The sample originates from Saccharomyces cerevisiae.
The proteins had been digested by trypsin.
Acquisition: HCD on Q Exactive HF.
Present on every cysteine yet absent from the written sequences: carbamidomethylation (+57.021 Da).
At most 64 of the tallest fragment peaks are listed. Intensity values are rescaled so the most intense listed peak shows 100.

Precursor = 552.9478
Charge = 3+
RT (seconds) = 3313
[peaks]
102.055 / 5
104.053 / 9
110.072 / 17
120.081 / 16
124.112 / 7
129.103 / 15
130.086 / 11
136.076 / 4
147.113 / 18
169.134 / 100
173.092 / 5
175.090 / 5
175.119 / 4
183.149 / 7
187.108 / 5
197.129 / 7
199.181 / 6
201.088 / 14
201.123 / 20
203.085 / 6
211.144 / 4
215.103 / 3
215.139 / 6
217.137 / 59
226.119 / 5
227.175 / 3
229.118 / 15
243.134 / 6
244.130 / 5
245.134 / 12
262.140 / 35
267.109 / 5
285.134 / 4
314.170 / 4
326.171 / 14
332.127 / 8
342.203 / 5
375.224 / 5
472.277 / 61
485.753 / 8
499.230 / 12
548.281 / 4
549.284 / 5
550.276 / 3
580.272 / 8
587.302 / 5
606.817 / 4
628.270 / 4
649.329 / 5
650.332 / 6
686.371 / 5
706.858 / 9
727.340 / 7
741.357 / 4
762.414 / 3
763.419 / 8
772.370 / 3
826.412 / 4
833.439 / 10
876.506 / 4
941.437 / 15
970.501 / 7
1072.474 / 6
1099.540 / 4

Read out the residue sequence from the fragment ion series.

The precursor sits at m/z 552.9478 with charge 3+, so the neutral mass is 1655.822 Da.

y series, read from the C-terminus, beginning at water plus a proton (19.018):
y1 147.113: +128.095 = K
y2 262.140: +115.027 = D
y3 375.224: +113.084 = L/I
y4 472.277: +97.053 = P
y5 587.302: +115.025 = D
y6 686.371: +99.069 = V
y7 833.439: +147.068 = F
y8 970.501: +137.062 = H
y9 1099.540: +129.039 = E
The whole peptide (MH+) lies 557.29 above the last y ion, matching a stretch that the mass alone does not identify

That gives [557.29]EHFVDPLDK; these steps do not settle the rest. Any L could be I.

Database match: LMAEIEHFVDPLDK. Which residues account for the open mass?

Gap 557.29 -> LMAEI (557.288)
The whole peptide comes to 1655.823 Da, against 1655.822 measured.

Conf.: 99%
Marked peaks: 147.113 -> y1 | 262.140 -> y2 | 375.224 -> y3 | 472.277 -> y4 | 587.302 -> y5 | 686.371 -> y6 | 833.439 -> y7 | 970.501 -> y8 | 485.753 -> y8++ | 1099.540 -> y9 | 550.276 -> y9++ | 606.817 -> y10++ | 706.858 -> y12++ | 772.370 -> y13++ | 245.134 -> b2 | 129.103 -> y1-H2O | 130.086 -> y1-NH3 | 244.130 -> y2-H2O | 217.137 -> a2 | 173.092 -> int(AE-CO) | 175.090 -> int(MA-CO) | 183.149 -> int(PL-CO) | 187.108 -> int(VD-CO) | 201.088 -> int(AE) | 201.123 -> int(LD-CO) | 203.085 -> int(MA) | 211.144 -> int(PL) | 215.103 -> int(VD) | 215.139 -> int(EI-CO) | 229.118 -> int(LD) | 243.134 -> int(EI) | 267.109 -> int(EH) | 285.134 -> int(HF) | 314.170 -> int(AEI) | 326.171 -> int(DPL) | 332.127 -> int(MAE) | 499.230 -> int(HFVD) | 102.055 -> immonium E | 104.053 -> immonium M | 110.072 -> immonium H | 120.081 -> immonium F